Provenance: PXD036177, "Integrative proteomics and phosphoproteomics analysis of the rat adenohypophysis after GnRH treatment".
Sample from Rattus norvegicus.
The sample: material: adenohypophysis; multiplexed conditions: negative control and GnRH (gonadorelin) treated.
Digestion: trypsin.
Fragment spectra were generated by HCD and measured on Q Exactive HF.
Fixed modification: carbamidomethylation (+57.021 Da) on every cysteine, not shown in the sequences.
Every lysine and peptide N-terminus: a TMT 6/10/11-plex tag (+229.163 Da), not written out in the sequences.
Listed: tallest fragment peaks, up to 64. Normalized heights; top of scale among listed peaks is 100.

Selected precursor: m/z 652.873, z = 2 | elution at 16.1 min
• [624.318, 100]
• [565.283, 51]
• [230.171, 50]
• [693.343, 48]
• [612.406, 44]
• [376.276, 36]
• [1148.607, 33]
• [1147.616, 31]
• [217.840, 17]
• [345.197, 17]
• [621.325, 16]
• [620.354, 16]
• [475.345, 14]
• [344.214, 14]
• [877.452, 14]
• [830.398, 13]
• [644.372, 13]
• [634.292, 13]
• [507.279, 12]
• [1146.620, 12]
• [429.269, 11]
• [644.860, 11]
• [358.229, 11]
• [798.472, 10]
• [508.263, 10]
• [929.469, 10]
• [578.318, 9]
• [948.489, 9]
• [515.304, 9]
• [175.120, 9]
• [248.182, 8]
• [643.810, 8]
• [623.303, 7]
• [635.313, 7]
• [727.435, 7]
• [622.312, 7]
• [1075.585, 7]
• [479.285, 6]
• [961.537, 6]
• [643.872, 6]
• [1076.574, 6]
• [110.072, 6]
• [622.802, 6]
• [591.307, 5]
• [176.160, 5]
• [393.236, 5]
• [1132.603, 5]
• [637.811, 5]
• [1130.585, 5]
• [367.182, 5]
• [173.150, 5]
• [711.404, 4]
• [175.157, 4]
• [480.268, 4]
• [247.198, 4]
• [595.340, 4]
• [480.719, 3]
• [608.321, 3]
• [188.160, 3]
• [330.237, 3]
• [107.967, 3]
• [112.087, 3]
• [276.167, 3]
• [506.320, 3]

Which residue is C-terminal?
That is lysine (K).

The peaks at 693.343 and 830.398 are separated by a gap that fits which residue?
gap=137.055; residue=histidine (H); residue mass=137.059

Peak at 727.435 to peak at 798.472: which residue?
The residue mass of alanine (A) is 71.037, which matches the gap of 71.037.

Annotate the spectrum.
376.28 (y1 +K), 475.35 (y2 +V), 612.41 (y3 +H), 727.44 (y4 +D), 798.47 (y5 +A), 961.54 (y6 +Y), 344.21 (b1 +N), 507.28 (b2 +Y), 578.32 (b3 +A), 693.34 (b4 +D), 830.40 (b5 +H), 929.47 (b6 +V), 479.29 (a2), 643.87 (prec-H2O++), 110.07 (imm H), 230.17 (whole tag)

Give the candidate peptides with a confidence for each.
1. NYADHVK (confidence 99%)

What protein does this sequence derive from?
Oxaloacetate tautomerase FAHD1, mitochondrial (Fahd1, Q6AYQ8), residues 23 to 29.